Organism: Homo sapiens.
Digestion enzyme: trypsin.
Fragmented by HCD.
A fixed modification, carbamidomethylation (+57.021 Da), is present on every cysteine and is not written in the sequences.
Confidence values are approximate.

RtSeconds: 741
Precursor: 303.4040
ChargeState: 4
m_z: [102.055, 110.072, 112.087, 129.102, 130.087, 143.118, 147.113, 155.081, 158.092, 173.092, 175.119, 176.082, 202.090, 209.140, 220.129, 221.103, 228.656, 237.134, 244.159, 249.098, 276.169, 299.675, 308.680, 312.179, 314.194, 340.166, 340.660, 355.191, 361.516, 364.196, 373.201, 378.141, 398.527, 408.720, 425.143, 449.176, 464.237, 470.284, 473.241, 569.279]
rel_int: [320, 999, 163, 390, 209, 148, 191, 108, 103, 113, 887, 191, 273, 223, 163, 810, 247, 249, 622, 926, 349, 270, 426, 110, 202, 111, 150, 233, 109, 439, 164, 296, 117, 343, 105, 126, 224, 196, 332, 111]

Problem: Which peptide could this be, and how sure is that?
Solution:
* QHEAEEGVRR, probability 99%

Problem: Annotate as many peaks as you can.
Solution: 102.055 Imm-E | 110.072 Imm-H | 112.087 Imm-R-NH3 | 158.092 y1-NH3 | 175.119 y1 | 244.159 y4++ | 249.098 b2-NH3 | 299.675 y5-H2O++ | 308.680 y5++ | 314.194 y2-NH3 | 361.516 y9+++ | 364.196 y6-H2O++ | 373.201 y6++ | 378.141 b3-NH3 | 408.720 y7++ | 449.176 b4-NH3 | 464.237 y8-H2O++ | 470.284 y4-NH3 | 473.241 y8++

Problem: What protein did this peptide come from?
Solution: Plectin (PLEC, Q15149), residues 2696 to 2705.

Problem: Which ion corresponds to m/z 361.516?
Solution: The m/z 361.516 peak is y9+++, meaning the last 9 residues (HEAEEGVRR), charge 3+.